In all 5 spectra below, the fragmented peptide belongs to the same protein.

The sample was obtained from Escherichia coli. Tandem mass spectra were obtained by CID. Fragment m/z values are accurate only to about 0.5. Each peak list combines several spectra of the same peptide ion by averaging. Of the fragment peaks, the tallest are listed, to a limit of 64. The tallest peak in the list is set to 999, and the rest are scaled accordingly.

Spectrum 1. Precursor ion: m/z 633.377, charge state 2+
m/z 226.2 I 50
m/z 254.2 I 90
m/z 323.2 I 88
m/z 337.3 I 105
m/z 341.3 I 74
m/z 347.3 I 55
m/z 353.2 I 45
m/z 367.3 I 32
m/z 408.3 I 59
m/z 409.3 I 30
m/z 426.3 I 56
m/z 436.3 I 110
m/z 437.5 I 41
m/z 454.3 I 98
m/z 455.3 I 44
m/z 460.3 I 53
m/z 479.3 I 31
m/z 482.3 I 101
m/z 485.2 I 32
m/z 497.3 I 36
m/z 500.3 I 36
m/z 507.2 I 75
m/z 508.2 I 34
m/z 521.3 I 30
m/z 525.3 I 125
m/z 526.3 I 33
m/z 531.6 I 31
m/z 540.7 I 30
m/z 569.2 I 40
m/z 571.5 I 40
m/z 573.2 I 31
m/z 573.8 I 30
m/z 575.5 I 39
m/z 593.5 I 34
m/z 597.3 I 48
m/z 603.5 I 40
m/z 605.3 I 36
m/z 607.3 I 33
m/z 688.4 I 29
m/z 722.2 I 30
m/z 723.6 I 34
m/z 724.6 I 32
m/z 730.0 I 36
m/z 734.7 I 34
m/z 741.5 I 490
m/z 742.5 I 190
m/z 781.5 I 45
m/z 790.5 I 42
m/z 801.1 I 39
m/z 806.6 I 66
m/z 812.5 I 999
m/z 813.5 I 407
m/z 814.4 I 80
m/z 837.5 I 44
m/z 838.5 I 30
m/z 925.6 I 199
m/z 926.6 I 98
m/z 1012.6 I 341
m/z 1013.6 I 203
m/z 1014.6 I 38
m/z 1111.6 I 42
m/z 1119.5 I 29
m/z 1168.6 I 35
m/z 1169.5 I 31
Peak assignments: 347.3 [y3+ +AEK], 460.3 [y4+ +L], 741.5 [y7+ +LPA], 812.5 [y8+ +A], 925.6 [y9+ +I], 1012.6 [y10+ +S], 254.2 [b3+ +PGV], 341.3 [b4+ +S], 454.3 [b5+ +I], 525.3 [b6+ +A], 806.6 [b9+ +LPA], 323.2 [b4-H2O+], 436.3 [b5-H2O+], 226.2 [a3+], 426.3 [a5+], 497.3 [a6+], 526.3 [b6+ M+1], 742.5 [y7+ M+1], 813.5 [y8+ M+1], 926.6 [y9+ M+1], 1013.6 [y10+ M+1]
First choice: PGVSIALPALAEK
Chance of being right: 0.98

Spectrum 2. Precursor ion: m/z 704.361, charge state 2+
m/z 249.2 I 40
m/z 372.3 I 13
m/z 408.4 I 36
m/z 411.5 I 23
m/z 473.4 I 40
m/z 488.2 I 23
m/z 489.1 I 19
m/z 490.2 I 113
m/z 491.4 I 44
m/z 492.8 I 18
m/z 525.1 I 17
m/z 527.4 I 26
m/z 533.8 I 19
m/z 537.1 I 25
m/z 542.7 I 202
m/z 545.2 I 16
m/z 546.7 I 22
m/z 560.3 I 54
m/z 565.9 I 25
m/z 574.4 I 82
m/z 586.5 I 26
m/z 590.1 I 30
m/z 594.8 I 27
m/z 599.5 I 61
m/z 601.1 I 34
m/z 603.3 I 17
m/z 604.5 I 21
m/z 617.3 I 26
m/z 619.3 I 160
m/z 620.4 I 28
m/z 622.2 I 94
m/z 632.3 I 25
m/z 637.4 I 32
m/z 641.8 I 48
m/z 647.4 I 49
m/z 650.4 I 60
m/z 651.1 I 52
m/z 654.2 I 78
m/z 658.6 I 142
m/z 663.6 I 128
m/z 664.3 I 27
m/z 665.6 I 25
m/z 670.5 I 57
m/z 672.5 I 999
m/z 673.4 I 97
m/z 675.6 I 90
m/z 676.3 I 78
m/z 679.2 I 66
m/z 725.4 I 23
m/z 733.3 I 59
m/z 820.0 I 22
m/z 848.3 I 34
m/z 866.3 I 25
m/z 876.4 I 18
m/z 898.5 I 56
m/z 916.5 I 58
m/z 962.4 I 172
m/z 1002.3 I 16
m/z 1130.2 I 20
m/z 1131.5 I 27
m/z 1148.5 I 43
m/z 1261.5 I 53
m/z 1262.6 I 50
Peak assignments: 249.2 [b2+ +TM[+15.9949]], 490.2 [b4+ +KL], 619.3 [b5+ +E], 676.3 [b6+ +G], 733.3 [b7+ +G], 962.4 [b9+ +ND], 1148.5 [b11+ +VS], 1261.5 [b12+ +L], 1131.5 [b11-NH3+], 491.4 [b4+ M+1], 620.4 [b5+ M+1], 1262.6 [b12+ M+1]
First choice: TM[+15.9949]KLEGGNDVSLK
Chance of being right: 0.98

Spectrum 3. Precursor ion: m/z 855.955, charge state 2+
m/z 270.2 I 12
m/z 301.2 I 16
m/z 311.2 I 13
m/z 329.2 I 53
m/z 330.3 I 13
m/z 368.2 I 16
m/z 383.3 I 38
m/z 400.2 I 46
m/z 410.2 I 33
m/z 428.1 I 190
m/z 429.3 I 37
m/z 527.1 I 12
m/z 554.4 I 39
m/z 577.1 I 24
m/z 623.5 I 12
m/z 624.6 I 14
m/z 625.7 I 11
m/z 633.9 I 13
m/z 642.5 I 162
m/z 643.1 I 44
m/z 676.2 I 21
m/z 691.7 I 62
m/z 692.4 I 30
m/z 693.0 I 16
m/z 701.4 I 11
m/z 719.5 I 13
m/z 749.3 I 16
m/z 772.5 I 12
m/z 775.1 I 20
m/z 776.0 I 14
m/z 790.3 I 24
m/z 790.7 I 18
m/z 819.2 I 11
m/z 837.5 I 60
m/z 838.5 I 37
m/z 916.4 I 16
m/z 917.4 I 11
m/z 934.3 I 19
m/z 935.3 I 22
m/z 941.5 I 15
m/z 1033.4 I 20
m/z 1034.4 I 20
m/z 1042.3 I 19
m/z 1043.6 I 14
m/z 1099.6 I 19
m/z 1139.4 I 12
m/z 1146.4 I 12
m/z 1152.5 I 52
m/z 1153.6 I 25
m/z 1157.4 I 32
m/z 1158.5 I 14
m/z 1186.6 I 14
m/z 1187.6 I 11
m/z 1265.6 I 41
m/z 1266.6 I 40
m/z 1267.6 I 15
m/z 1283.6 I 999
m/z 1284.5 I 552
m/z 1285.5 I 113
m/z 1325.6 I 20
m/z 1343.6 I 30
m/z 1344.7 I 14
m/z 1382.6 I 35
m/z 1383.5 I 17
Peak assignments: 554.4 [y5+], 1283.6 [y13+], 642.5 [y13++], 1382.6 [y14+ +V], 691.7 [y14++], 329.2 [b4+], 428.1 [b5+ +V], 1157.4 [b13+], 1343.6 [b15+ +SV], 790.3 [b17++ +HV], 1265.6 [y13-H2O+], 410.2 [b5-H2O+], 400.2 [a5+], 429.3 [b5+ M+1], 1158.5 [b13+ M+1], 1284.5 [y13+ M+1], 1344.7 [b15+ M+1], 1383.5 [y14+ M+1]
First choice: SGALVPSGTTNTASVHVL
Chance of being right: 0.99

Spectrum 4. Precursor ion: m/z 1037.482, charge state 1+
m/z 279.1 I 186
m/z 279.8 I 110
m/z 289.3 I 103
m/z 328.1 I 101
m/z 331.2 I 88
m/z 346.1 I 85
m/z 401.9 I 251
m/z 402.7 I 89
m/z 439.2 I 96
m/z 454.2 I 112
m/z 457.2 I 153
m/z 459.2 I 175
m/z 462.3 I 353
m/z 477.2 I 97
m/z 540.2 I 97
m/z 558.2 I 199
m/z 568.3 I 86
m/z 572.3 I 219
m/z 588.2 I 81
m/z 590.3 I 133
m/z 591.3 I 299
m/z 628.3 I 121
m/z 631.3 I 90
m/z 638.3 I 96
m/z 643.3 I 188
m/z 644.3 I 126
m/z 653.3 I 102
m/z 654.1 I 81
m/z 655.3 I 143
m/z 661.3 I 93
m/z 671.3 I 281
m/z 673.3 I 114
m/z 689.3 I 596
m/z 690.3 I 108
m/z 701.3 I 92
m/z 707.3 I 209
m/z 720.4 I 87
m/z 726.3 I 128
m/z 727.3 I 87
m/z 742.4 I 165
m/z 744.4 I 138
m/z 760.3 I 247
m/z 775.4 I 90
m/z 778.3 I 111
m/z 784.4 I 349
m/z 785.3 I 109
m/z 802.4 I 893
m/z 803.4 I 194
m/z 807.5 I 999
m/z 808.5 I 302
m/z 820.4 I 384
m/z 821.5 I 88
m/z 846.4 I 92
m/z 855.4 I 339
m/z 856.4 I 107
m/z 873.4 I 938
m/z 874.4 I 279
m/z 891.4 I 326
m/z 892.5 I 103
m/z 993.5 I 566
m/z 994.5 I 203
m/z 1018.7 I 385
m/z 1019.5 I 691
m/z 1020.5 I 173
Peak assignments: 331.2 [y3+ +LAK], 462.3 [y4+ +M], 591.3 [y5+ +E], 720.4 [y6+ +E], 807.5 [y7+ +S], 707.3 [b6+], 820.4 [b7+ +L], 891.4 [b8+ +A], 558.2 [b5-H2O+], 689.3 [b6-H2O+], 802.4 [b7-H2O+], 873.4 [b8-H2O+], 1019.5 [p-H2O+], 690.3 [b6-H2O+ M+1], 803.4 [b7-H2O+ M+1], 808.5 [y7+ M+1], 821.5 [b7+ M+1], 874.4 [b8-H2O+ M+1], 892.5 [b8+ M+1]
First choice: TESEEMLAK
Chance of being right: 0.99

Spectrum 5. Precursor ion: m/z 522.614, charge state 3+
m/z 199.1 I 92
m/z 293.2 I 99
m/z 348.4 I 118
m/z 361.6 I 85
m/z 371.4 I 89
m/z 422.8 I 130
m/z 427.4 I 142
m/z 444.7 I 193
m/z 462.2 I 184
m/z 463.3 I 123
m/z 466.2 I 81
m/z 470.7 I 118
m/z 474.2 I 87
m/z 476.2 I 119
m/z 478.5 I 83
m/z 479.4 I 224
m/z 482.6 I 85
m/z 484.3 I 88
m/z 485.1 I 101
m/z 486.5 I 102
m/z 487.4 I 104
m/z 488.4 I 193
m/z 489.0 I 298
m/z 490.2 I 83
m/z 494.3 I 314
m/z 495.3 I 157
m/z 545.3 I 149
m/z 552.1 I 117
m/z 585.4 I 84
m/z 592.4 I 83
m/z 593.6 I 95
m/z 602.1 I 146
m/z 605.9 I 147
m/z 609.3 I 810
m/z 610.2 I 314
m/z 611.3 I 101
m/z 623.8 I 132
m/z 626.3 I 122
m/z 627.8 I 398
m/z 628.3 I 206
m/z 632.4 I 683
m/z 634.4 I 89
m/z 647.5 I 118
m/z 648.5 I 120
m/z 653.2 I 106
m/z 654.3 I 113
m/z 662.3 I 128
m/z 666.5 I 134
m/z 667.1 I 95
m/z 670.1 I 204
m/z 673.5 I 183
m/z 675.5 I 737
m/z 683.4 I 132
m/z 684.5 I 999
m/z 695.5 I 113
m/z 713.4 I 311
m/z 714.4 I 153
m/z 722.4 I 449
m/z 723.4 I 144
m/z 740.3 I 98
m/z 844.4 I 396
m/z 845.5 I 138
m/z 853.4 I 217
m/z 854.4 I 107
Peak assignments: 494.3 [y4+], 609.3 [y5+ +D], 722.4 [y6+ +L], 853.4 [y7+ +M], 427.4 [y7++], 627.8 [y11++], 684.5 [y12++ +I], 199.1 [b2+ +VV], 484.3 [b5+ +ITA], 585.4 [b6+ +T], 713.4 [b7+ +Q], 844.4 [b8+ +M], 422.8 [b8++], 479.4 [b9++ +L], 675.5 [y12-H2O++], 610.2 [y5+ M+1], 714.4 [b7+ M+1], 723.4 [y6+ M+1], 845.5 [b8+ M+1], 854.4 [y7+ M+1]
First choice: VVITATQMLDSM[+15.9949]IK
Chance of being right: 0.99

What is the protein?
Pyruvate kinase I (pykF, P0AD61).

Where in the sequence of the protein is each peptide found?
TESEEMLAK (14-22), TMKLEGGNDVSLK (74-86), PGVSIALPALAEK (161-173), VVITATQMLDSMIK (273-286), SGALVPSGTTNTASVHVL (453-470).

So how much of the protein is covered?
covered=67; length=470 residues; coverage=14%